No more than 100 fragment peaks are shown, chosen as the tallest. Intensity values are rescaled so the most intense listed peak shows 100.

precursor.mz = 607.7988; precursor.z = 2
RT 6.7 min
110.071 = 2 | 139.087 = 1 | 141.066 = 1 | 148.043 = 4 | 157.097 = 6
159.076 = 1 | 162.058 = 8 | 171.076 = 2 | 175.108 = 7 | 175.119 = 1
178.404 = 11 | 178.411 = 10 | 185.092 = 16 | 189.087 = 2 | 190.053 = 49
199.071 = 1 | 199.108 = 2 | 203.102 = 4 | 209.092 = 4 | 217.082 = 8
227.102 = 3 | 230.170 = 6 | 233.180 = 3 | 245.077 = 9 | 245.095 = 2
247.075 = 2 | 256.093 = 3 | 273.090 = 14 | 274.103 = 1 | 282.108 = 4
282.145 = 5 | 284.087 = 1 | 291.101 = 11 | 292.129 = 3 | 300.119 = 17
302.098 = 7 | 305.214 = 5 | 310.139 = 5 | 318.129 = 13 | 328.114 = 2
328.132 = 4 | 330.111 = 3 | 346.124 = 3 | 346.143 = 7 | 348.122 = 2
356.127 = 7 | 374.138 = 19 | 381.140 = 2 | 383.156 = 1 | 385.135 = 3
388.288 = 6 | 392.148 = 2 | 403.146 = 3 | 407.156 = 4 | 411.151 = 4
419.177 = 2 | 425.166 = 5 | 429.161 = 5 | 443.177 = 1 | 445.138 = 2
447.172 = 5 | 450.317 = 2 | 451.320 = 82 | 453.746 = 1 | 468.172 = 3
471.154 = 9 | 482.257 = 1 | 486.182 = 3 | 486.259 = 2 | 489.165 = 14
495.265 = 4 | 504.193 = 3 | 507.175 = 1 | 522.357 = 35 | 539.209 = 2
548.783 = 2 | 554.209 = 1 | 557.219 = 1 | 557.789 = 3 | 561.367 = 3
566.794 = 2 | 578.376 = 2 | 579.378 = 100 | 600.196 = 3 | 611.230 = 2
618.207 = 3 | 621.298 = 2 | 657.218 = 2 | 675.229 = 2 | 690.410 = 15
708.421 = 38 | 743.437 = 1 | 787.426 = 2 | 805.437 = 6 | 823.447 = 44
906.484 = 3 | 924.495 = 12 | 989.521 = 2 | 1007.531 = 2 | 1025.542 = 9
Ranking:
- [Acetyl]-M[Oxidation]TTDEGAK[TMTpro] (prob. 99%)
Calculated mass: 1213.5821 Da
Bonds covered: 7 of 7
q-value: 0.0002
Protein: Peptidyl-prolyl cis-trans isomerase FKBP5 (FKBP5, Q13451)
Taxon: Homo sapiens
Peak labels: y1 (451.32), y2 (522.36), y3 (579.38), y4 (708.42), y5 (823.45), y6 (924.50), y7 (1025.54), b1 (190.05), b2 (291.10), b3 (392.15), b4 (507.18), y3-H2O (561.37), y4-H2O (690.41), y5-H2O (805.44), y6-H2O (906.48), y6-H2O 2+ (453.75), y7-H2O (1007.53), b2-CH4SO (227.10), b2-H2O (273.09), b3-H2O (374.14), b4-CH4SO (443.18), b4-H2O (489.17), b5-H2O (618.21), b6-H2O (675.23), a1 (162.06), int TT-CO (175.11), int TT-H2O (185.09), int TD-CO (189.09), int TD-H2O (199.07), int TT (203.10), int TD (217.08), int DE (245.08), int DEG-H2O (284.09), int TTD-H2O (300.12), int DEG (302.10), int TTD (318.13), int TDE-H2O (328.11), int TDE (346.12), int TDEG (403.15), int TTDE (447.17), tag ion (305.21)

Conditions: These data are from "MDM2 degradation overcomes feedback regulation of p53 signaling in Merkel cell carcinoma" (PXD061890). The analysed material came from Homo sapiens. Cells lysed in 8 M urea/EPPS, reduced (TCEP), alkylated (iodoacetamide), methanol-chloroform precipitated, trypsin digested, TMT labelled and fractionated; analysed on Orbitrap Fusion Lumos. For digestion, trypsin was used. Data were collected with HCD fragmentation on Orbitrap Fusion Lumos.